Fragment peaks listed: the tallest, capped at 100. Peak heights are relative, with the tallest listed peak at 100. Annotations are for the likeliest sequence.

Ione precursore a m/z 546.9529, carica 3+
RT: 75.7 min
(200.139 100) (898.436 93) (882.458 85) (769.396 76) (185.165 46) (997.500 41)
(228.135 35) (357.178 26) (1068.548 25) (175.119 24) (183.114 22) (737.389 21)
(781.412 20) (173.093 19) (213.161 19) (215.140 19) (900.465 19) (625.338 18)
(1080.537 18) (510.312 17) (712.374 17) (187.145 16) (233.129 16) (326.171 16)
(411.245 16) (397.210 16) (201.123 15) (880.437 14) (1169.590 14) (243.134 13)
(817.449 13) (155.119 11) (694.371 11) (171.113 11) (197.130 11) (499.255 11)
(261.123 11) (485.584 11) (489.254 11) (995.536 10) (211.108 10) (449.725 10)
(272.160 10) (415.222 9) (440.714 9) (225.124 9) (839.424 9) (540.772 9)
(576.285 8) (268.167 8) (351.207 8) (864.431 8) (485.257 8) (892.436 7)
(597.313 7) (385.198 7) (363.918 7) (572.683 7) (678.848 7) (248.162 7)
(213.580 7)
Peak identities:
ion	m/z
y(1)+	175.119
y(3)+	411.245
y(4)+	510.312
y(5)+	625.338
y(6)+	712.374
y(7)+	769.396
y(7)++	385.198
y(8)+	898.436
y(8)++	449.725
y(9)+	997.500
y(9)++	499.255
y(10)+	1068.548
y(11)+	1169.590
b(2)+	228.135
b(3)+	357.178
y(6)-H2O+	694.371
y(8)-H2O+	880.437
y(8)-H2O++	440.714
y(11)-H2O++	576.285
b(2)-NH3+	211.108
a(2)+	200.139
int. AV	171.113
int. TA	173.093
int. LT-CO	187.145
int. LT-H2O	197.130
int. LT	215.140
int. LE-H2O	225.124
int. LE	243.134
int. TAV	272.160
Proposed peptide: NLELTAVEGSDVHVR [0.99]
Calculated mass: 1637.8373 Da; Bonds covered: 12 of 14; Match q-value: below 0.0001; Source protein: Enoyl-[acyl-carrier-protein] reductase, mitochondrial (Mecr, Q9DCS3); Location: 62-76; Protein's organism: Mus musculus; Measured neutral mass: 1637.837 Da; Residues whose order the peaks leave open: N1-L2, H13-V14

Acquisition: Source species: Mus musculus. Digested with trypsin. Acquisition: HCD on Orbitrap Exploris 480.